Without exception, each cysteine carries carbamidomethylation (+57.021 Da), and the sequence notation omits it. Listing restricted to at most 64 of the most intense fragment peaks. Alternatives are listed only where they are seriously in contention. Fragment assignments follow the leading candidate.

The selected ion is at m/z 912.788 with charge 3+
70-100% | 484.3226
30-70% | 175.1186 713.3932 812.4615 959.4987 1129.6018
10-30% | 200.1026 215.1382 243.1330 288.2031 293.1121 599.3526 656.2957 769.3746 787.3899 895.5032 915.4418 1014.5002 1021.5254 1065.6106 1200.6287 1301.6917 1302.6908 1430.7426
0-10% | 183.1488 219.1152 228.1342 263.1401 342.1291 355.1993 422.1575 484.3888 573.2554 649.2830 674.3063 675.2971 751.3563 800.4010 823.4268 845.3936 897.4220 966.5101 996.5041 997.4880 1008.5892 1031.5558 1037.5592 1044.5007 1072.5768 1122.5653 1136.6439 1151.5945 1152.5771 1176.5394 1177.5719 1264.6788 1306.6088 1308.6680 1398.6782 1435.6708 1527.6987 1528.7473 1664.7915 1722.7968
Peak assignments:
ion	m/z
y1	175.1186
y2	288.2031
y4	484.3226
y5	599.3526
y6	713.3932
y7	812.4615
y8	959.4987
y9	1072.5768
y10	1129.6018
y11	1200.6287
y12	1301.6917
y13	1430.7426
b2	243.1330
b6	573.2554
b7	674.3063
b8	787.3899
b9	915.4418
b10	1014.5002
b11	1177.5719
b12	1306.6088
b13	1435.6708
b16	1664.7915
y8-CH4SO	895.5032
y9-CH4SO	1008.5892
y10-CH4SO	1065.6106
y11-CH4SO	1136.6439
y21-H2O²⁺	1152.5771
b7-H2O	656.2957
b8-H2O	769.3746
b9-H2O	897.4220
b10-H2O	996.5041
b10-NH3	997.4880
a2	215.1382
int. QV	228.1342
int. VY	263.1401
int. YE	293.1121
int. YEE	422.1575
y12 13C	1302.6908
Potential peptides: {"LEGDSATIQVYEETAGLM[+15.9949]VNDPVLR": "99%"}
Mods: oxidation on M18 | Theoretical neutral mass: 2735.3324 Da | Bond coverage: 19 of 24 | Observed mass: 2735.342 Da | Order not fixed by the main ion series: L1-E2, G3-A6, P22-V23

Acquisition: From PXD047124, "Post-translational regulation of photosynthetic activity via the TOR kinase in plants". The sample was taken from Nicotiana benthamiana. The sample: material: leaf; treatment: biotin labelling; time: 30 min; extract: streptavidin enrichment of biotinylated proteins. Digest: trypsin. Fragmentation by HCD; spectra measured on Q Exactive.